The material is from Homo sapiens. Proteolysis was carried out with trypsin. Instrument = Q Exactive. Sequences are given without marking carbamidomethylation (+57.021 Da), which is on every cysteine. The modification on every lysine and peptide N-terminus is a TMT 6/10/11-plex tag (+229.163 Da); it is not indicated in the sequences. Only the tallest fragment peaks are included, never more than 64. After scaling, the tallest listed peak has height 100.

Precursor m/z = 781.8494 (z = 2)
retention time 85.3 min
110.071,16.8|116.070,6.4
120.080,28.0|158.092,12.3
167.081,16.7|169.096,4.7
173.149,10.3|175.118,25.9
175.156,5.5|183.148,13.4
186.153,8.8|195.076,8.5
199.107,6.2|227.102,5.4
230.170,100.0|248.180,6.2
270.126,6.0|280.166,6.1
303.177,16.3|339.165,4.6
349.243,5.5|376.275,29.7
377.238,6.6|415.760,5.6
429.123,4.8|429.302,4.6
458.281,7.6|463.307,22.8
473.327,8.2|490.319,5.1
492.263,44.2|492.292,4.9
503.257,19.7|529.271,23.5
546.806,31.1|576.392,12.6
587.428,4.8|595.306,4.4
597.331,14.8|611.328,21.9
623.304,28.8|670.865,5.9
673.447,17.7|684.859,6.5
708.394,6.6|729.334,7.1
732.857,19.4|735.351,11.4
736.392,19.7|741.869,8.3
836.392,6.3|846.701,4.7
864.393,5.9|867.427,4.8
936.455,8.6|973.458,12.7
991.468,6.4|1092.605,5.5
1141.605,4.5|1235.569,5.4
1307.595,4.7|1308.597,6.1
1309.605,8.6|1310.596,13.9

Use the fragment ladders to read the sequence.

With a charge of 2+, the precursor at m/z 781.8494 amounts to 1561.684 Da as a neutral molecule.

y series (read from the C-terminus; start 19.018, water plus a proton):
y1 175.118: +156.100 = R
y? 303.177: +128.059 = a gap consistent with Q, or A + G
y? 529.271: +226.094 = a gap consistent with E + P
From the final y ion to the full peptide (MH+): 1033.42 = an unresolved gap

The b ions, taken from the N-terminus, build up from a proton (1.007):
b1 377.238: +376.231 = F with the terminal +229.16
b2 492.263: +115.025 = D
b3 623.304: +131.041 = M
b4 736.392: +113.088 = L/I
b5 867.427: +131.035 = M

Between the cleavages of b 867.427 and y 529.271, by the precursor mass: 167.00 = S(+79.97)

Reading, N- to C-terminus: FDMLMS[+79.9663][gap 226.094][gap 128.059]R (unresolved stretches are given as masses). I and L are not distinguished.

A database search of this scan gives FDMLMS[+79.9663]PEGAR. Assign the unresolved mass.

226.094 Da is PE, whose residues add up to 226.095.
128.059 Da is GA, whose residues add up to 128.059.
Its calculated mass is 1561.687 Da, and the precursor gives 1561.684.

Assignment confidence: almost certain, 99%
Fragment annotation: tag ion 230.170, b2+ 492.263, b3+ 623.304, immonium F 120.080, y1+ 175.118, y5+ 529.271, b4+ 736.392, prec-H3PO4++ 732.857, y3+ 303.177, y9-H3PO4+ 973.458, y1-NH3+ 158.092, b6-H3PO4+ 936.455, y7-H3PO4+ 729.334, b1+ 377.238, a4+ 708.394, a1+ 349.243, b5+ 867.427, a3+ 595.306